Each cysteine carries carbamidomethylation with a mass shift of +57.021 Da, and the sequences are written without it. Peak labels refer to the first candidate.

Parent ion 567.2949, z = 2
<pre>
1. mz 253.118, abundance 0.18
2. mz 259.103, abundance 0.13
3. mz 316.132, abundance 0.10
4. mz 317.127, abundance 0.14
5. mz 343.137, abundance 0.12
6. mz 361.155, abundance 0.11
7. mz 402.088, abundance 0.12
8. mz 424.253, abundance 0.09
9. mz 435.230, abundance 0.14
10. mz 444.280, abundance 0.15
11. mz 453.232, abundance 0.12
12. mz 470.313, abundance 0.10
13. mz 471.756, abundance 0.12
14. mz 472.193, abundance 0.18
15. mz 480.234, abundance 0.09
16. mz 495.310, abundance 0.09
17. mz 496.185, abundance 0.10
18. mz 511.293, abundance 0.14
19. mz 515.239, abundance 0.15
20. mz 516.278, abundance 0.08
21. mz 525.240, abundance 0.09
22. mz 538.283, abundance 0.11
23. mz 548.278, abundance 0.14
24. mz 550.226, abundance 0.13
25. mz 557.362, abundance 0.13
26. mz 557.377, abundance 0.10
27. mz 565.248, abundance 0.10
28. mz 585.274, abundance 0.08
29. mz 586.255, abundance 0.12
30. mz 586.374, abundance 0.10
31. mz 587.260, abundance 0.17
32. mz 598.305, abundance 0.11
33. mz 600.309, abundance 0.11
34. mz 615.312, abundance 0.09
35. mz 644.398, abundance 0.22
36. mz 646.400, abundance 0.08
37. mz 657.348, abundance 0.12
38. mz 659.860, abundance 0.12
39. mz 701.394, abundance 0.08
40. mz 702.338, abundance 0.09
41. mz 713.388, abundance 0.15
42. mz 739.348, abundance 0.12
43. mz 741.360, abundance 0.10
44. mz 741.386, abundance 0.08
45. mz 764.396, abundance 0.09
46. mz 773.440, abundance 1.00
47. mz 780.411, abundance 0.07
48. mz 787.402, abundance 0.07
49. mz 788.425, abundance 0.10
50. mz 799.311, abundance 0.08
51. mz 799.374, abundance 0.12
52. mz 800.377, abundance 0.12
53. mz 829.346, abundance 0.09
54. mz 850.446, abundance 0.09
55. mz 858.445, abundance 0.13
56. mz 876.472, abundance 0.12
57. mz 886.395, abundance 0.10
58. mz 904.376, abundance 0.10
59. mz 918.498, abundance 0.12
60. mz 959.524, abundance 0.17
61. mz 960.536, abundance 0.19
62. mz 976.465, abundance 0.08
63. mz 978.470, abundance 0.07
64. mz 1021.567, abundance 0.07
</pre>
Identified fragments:
773.44	y7
644.40	y6
960.54	y8 iso1
959.52	y8
444.28	y4
557.36	y5
471.76	y8-NH3^2
343.14	b3-H2O
361.16	b3
Matches:
1. SSWESLSIPK: 99%
Elemental formula: C51H80N12O17
Calculated mass: 1132.5764 Da
Intensity explained: 27%
Cleavages seen: 5 of 9
Precursor neutral mass: 1132.575 Da

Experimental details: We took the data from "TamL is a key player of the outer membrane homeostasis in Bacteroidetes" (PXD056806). The sample was sourced from Flavobacterium johnsoniae. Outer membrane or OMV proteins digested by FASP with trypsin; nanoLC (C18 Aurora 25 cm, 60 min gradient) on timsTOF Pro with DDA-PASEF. Recorded for this sample: medium: CYE medium. Digestion enzyme: trypsin. Mass spectrometer used: timsTOF Pro.